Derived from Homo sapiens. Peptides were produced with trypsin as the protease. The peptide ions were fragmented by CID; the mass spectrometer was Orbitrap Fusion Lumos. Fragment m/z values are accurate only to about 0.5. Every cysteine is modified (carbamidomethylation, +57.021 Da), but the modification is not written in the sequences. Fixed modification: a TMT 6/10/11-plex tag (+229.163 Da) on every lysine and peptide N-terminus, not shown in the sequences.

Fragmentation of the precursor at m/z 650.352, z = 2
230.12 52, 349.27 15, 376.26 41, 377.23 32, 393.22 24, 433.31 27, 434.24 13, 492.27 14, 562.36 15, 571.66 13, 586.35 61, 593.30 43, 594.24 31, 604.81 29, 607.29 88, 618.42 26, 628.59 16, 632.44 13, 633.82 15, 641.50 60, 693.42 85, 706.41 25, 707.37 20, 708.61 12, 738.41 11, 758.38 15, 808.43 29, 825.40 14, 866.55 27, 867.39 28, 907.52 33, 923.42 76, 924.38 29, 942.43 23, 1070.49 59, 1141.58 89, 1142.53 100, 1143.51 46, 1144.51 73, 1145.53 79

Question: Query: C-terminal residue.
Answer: K = lysine.

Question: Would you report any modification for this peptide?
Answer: No reportable modification.

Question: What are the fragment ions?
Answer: 349.27 [a1] | 376.26 [y1] | 433.31 [y2] | 434.24 [b2] | 593.30 [y3] | 641.50 [precursor-H2O++] | 706.41 [y4] | 707.37 [b4] | 866.55 [y5] | 867.39 [b5] | 923.42 [y6]

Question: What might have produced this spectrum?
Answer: FGCLCGK, almost certain

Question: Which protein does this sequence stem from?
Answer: Zinc finger and BTB domain-containing protein 9 (ZBTB9, Q96C00), residues 384 to 390.

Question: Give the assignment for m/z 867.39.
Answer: Peak m/z 867.39 -> b5: the first 5 residues (FGCLC), charge 1+.

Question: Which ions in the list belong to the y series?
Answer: y1, y2, y3, y4, y5 and y6.

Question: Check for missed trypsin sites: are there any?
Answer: No missed cleavages.